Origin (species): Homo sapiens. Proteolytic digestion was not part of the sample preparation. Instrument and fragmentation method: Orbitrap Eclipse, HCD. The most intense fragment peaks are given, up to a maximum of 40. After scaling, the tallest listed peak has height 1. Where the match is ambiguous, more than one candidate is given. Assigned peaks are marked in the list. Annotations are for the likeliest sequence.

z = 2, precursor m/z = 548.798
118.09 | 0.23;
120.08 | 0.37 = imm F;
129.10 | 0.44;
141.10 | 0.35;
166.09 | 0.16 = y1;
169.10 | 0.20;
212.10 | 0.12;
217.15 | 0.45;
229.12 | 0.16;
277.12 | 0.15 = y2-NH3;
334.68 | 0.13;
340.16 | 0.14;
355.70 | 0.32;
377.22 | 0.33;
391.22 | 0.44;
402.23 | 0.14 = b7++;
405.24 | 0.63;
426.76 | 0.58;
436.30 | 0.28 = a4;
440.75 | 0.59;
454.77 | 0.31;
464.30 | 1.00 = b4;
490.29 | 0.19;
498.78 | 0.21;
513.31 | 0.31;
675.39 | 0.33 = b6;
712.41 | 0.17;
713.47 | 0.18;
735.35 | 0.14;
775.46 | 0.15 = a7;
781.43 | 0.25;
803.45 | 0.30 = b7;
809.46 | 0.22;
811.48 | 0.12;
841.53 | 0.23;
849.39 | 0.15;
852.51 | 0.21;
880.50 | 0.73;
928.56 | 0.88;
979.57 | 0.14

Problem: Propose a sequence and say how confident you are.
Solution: RPPLPNQQF
Estimated confidence: 99%
Likely co-fragmented peptide: APSQQRLVVV/2 at m/z 548.83, with 118.09 = y1, 169.10 = b2, 217.15 = y2, 713.47 = y6, 781.43 = b7, 841.53 = y7, 880.50 = b8, 928.56 = y8, 979.57 = b9